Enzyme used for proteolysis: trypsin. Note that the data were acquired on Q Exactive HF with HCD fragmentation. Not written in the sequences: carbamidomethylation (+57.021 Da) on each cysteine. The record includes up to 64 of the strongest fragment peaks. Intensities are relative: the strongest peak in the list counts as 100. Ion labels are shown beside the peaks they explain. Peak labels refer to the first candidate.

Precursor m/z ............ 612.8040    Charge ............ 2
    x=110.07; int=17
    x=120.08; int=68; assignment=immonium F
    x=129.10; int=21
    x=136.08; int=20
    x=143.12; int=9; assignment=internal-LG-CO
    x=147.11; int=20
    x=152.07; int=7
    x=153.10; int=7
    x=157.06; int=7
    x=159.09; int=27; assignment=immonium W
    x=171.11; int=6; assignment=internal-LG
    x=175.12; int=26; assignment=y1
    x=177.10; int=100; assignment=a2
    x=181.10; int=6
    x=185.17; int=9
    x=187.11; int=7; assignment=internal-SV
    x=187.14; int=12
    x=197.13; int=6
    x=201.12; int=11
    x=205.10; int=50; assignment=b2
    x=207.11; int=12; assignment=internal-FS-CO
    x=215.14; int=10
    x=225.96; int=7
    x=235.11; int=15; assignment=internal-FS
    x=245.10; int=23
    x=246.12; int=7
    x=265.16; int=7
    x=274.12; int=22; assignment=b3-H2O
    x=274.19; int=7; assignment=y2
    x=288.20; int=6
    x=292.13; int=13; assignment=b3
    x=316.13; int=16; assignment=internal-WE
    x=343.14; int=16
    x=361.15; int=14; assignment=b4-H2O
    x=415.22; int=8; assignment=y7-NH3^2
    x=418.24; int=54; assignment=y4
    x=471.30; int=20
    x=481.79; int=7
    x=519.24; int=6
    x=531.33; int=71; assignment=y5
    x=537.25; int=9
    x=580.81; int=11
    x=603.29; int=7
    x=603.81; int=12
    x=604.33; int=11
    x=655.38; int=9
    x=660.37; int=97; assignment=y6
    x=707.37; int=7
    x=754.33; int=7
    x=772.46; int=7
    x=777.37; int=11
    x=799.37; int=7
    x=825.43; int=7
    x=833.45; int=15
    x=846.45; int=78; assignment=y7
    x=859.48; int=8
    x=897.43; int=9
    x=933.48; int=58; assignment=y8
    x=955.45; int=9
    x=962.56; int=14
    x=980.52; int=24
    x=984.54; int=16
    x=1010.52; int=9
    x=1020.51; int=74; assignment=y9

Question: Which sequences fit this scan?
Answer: {"GFSSWELGSVR": 0.99}

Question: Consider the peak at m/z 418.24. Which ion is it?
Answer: m/z 418.24 is assigned as y4, that is, the last 4 residues (GSVR), charge 1+.

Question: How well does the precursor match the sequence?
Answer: m/z (calc) = 612.8040; error = 0.0 ppm.